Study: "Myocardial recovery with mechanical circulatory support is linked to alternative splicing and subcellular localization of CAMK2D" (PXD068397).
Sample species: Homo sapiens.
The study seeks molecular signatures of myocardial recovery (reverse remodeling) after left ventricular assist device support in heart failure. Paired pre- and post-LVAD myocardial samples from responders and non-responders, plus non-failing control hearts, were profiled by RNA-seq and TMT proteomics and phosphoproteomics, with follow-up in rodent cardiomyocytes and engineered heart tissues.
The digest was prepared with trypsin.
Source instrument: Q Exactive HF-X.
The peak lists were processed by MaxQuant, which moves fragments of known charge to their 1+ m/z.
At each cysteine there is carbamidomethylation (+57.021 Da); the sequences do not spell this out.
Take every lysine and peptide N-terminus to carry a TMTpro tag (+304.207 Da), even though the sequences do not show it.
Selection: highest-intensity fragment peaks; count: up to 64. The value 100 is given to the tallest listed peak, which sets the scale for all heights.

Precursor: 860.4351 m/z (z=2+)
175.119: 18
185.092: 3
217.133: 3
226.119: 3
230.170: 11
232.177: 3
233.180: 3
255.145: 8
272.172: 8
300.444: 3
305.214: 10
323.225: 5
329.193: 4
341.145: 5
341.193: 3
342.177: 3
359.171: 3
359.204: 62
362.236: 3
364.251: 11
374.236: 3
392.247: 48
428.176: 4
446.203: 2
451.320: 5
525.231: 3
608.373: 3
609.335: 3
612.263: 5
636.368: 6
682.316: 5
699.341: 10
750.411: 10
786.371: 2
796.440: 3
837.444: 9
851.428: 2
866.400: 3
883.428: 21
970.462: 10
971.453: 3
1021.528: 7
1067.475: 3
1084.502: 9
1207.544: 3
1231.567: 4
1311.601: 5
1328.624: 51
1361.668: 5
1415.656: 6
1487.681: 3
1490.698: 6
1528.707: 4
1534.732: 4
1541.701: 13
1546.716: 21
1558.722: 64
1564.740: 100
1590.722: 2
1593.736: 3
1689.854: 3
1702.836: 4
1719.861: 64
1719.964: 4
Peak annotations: y1 +R (175.119) | y2 +P (272.172) | y3 +S (359.204) | y6 +PQD (699.341) | y7 +S (786.371) | y8 +P (883.428) | y9 +S (970.462) | y10 +N (1084.502) | y11 +F (1231.567) | y12 +P (1328.624) | b1 +S (392.247) | b3 +PF (636.368) | b4 +N (750.411) | b5 +S (837.444) | b7 +PS (1021.528) | b10 +PQD (1361.668) | y2-NH3 (255.145) | y3-H2O (341.193) | y3-NH3 (342.177) | y6-NH3 (682.316) | y8-NH3 (866.400) | y10-NH3 (1067.475) | y12-NH3 (1311.601) | a1 (364.251) | a3 (608.373) | precursor-H2O²⁺ (851.428) | precursor (1719.861) | internal SP (185.092) | internal PQ (226.119) | internal PQD (341.145) | internal PFN (359.171) | internal SPQD (428.176) | internal PFNS (446.203) | internal PSPQD (525.231) | internal PSPQDS (612.263) | whole tag (305.214)
Sequence: SPFNSPSPQDSPR (near certain)
Mods: only the fixed ones
Calculated monoisotopic mass: 1718.8549 Da
Protein: Nuclear factor 1 C-type (NFIC, P08651)
Location: 333-345